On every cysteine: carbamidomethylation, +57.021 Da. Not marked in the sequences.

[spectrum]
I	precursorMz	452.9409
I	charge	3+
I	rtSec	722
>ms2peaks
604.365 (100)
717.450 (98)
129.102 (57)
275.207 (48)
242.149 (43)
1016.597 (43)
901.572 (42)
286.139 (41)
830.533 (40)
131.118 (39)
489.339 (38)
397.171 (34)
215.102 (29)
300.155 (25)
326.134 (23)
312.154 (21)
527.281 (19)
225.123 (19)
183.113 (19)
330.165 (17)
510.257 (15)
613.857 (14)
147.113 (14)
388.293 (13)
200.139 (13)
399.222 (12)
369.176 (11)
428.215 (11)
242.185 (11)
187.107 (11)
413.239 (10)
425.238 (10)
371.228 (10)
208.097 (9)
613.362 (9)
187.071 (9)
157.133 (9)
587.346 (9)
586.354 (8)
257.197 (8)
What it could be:
1. LQVDALIDTIKK - 0.99
Chemical formula: C61H109N15O19; Monoisotopic mass: 1355.8024 Da; Mass error: -1.1 ppm; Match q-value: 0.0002
Labelled peaks:
  147.113 y1 +K
  275.207 y2 +K
  388.293 y3 +I
  489.339 y4 +T
  604.365 y5 +D
  717.450 y6 +I
  830.533 y7 +L
  901.572 y8 +A
  1016.597 y9 +D
  242.149 b2 +LQ
  527.281 b5 +VDA
  129.102 y1-H2O
  257.197 y2-H2O
  586.354 y5-H2O
  613.362 y11-H2O++
  613.857 y11-NH3++
  225.123 b2-NH3
  510.257 b5-NH3
  187.071 int(DA)
  187.107 int(VD-CO)
  215.102 int(VD)
  242.185 int(IK)
  286.139 int(VDA)
  300.155 int(DAL)
  312.154 int(IDT-H2O)
  330.165 int(IDT)
  399.222 int(VDAL)
  413.239 int(DALI)

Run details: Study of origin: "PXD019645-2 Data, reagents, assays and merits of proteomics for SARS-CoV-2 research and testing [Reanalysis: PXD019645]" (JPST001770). Protease for the digest: trypsin. Analysis was carried out on Orbitrap Fusion Lumos.